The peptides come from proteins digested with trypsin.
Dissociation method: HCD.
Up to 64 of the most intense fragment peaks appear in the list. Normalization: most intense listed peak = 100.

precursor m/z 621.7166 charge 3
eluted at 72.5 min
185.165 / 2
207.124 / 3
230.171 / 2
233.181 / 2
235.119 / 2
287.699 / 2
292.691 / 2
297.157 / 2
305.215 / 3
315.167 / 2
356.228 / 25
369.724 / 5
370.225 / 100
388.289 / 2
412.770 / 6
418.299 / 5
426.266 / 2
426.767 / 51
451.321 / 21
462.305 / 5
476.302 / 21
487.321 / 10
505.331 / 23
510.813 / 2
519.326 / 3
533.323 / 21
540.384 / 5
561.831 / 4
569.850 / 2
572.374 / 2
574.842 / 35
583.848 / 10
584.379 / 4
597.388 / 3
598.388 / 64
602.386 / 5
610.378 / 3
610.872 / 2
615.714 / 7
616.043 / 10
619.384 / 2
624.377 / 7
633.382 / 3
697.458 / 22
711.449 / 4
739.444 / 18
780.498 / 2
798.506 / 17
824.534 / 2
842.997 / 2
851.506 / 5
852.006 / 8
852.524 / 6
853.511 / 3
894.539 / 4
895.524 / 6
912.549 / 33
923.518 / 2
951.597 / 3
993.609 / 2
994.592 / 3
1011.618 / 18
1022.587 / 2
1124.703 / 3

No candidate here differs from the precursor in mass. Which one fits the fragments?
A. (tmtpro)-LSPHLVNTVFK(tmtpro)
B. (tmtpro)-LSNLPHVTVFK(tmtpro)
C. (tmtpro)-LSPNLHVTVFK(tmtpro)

Answer A: (tmtpro)-LSPHLVNTVFK(tmtpro).

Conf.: 0.99
Peak assignments: PH-CO internal = 207.124; PH internal = 235.119; VNT-H2O internal = 297.157; tag ion = 305.215; VNT internal = 315.167; b4++ = 370.225; b1 = 418.299; b5++ = 426.767; y1 = 451.321; b6++ = 476.302; b2-H2O = 487.321; b2 = 505.331; b7++ = 533.323; b8-H2O++ = 574.842; b8++ = 583.848; b3-H2O = 584.379; y2 = 598.388; b3 = 602.386; precursor-H2O+++ = 615.714; precursor-NH3+++ = 616.043; b9-H2O++ = 624.377; b9++ = 633.382; y3 = 697.458; a4 = 711.449; b4 = 739.444; y4-H2O = 780.498; y4 = 798.506; a5 = 824.534; b5 = 852.524; y5-H2O = 894.539; y5-NH3 = 895.524; y5 = 912.549; b6 = 951.597; y6-H2O = 993.609; y6-NH3 = 994.592; y6 = 1011.618; y7 = 1124.703